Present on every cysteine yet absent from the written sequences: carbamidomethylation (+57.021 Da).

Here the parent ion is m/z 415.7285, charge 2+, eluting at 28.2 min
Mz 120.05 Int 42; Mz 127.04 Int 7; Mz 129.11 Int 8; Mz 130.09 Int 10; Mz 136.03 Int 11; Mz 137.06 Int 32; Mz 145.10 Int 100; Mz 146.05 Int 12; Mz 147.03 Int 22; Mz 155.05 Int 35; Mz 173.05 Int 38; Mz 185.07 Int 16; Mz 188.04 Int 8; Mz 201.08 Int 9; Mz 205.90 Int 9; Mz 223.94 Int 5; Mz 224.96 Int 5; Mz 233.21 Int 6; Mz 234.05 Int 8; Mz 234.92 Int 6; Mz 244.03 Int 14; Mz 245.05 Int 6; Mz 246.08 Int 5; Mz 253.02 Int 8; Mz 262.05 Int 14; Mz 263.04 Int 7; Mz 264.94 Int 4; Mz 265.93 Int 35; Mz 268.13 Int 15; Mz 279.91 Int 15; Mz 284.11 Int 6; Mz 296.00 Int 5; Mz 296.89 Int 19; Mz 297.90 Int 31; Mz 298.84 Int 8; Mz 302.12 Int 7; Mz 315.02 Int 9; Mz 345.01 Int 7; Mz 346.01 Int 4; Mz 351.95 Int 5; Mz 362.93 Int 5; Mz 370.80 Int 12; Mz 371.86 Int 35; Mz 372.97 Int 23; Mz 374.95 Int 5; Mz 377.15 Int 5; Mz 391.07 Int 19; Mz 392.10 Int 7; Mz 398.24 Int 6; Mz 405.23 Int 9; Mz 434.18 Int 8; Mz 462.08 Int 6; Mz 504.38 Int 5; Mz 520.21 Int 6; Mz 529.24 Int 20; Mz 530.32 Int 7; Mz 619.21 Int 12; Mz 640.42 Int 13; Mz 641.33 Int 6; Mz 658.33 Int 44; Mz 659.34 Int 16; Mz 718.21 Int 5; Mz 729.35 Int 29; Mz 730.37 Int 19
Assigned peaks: 155.05: y(1), 268.13: y(2), 529.24: y(4), 658.33: y(5), 729.35: y(6), 173.05: b(2), 302.12: b(3), 137.06: y(1)-H2O, 284.11: b(3)-H2O, 145.10: a(2), 120.05: F immonium, 530.32: y(4) iso1, 659.34: y(5) iso1
Top hit: TAENFLK(+8) (confidence 99%)
PTMs: a heavy SILAC label on K7; Elemental formula: C31[13C]6H59N7[15N]2O12; Precursor error: -0.1 ppm; Cleavages seen: 5 of 6; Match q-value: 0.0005; Protein match: Peptidyl-prolyl cis-trans isomerase CPR6 (CPR6, P53691); Organism: Saccharomyces cerevisiae

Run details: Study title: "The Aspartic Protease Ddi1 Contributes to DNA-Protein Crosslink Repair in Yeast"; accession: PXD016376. Taxonomy: Saccharomyces cerevisiae. Experimental condition: material: chromatin fraction. Digested with trypsin. The fragmentation method was HCD, and the measurements were made on Orbitrap Fusion. Low-resolution MS/MS; allow 0.5 m/z on fragment masses.